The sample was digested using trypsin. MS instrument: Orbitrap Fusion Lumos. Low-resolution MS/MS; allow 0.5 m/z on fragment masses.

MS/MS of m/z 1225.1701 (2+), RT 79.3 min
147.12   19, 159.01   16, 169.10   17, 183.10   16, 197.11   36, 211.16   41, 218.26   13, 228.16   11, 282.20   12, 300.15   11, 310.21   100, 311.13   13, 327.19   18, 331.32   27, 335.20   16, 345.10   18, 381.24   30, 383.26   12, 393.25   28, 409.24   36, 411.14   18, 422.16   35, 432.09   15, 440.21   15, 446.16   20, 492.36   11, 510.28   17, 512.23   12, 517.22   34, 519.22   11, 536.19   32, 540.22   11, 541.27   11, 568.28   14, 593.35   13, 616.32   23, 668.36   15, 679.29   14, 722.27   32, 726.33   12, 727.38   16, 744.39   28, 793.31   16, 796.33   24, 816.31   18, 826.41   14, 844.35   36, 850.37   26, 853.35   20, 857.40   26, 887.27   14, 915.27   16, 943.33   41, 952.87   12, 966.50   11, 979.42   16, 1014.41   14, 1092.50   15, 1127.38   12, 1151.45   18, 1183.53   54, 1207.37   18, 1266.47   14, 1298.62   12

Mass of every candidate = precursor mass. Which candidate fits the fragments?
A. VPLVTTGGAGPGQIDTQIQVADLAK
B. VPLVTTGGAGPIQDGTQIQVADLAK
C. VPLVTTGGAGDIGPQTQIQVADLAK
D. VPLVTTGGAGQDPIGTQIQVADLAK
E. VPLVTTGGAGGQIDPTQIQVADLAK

Option E, VPLVTTGGAGGQIDPTQIQVADLAK.

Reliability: 0.99
Matched peaks: y1 = 147.12, a2 = 169.10, b2 = 197.11, y2 = 218.26, a3 = 282.20, b3 = 310.21, y3 = 331.32, a4 = 381.24, b4 = 409.24, y4 = 446.16, b5-H2O = 492.36, b5 = 510.28, y5 = 517.22, b6-H2O = 593.35, y6 = 616.32, b7 = 668.36, y7-H2O = 726.33, y7-NH3 = 727.38, y7 = 744.39, b9 = 796.33, b10 = 853.35, y8 = 857.40, b13 = 1151.45, y11 = 1183.53, y12 = 1298.62